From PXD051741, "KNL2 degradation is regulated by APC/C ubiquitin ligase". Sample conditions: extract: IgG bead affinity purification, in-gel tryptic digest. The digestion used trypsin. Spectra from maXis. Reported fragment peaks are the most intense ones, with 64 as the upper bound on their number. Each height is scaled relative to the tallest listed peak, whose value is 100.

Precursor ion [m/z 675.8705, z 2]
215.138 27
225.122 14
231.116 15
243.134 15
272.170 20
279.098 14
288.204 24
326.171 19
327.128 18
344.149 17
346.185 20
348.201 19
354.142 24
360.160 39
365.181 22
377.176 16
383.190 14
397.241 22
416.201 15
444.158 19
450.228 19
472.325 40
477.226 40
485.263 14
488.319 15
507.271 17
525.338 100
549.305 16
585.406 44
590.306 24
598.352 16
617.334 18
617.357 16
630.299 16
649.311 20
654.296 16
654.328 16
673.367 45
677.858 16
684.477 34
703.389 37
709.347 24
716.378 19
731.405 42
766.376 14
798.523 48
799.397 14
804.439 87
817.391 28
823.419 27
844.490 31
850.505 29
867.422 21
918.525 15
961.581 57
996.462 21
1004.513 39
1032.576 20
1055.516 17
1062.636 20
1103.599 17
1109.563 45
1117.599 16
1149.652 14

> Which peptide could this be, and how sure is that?
1) SNSTYNVLALLR, 0.99

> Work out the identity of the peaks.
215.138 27 none
225.122 14 none
231.116 15 none
243.134 15 none
272.170 20 none
279.098 14 none
288.204 24 y2
326.171 19 none
327.128 18 none
344.149 17 none
346.185 20 none
348.201 19 none
354.142 24 none
360.160 39 none
365.181 22 none
377.176 16 none
383.190 14 none
397.241 22 none
416.201 15 none
444.158 19 none
450.228 19 none
472.325 40 y4
477.226 40 none
485.263 14 none
488.319 15 none
507.271 17 none
525.338 100 none
549.305 16 none
585.406 44 y5
590.306 24 none
598.352 16 none
617.334 18 none
617.357 16 none
630.299 16 none
649.311 20 none
654.296 16 none
654.328 16 none
673.367 45 none
677.858 16 none
684.477 34 y6
703.389 37 none
709.347 24 none
716.378 19 none
731.405 42 none
766.376 14 none
798.523 48 y7
799.397 14 none
804.439 87 none
817.391 28 none
823.419 27 none
844.490 31 none
850.505 29 none
867.422 21 none
918.525 15 none
961.581 57 y8
996.462 21 none
1004.513 39 none
1032.576 20 none
1055.516 17 none
1062.636 20 y9
1103.599 17 none
1109.563 45 none
1117.599 16 none
1149.652 14 y10

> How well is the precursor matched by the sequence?
Calculated m/z: 675.8724; error: -2.9 ppm.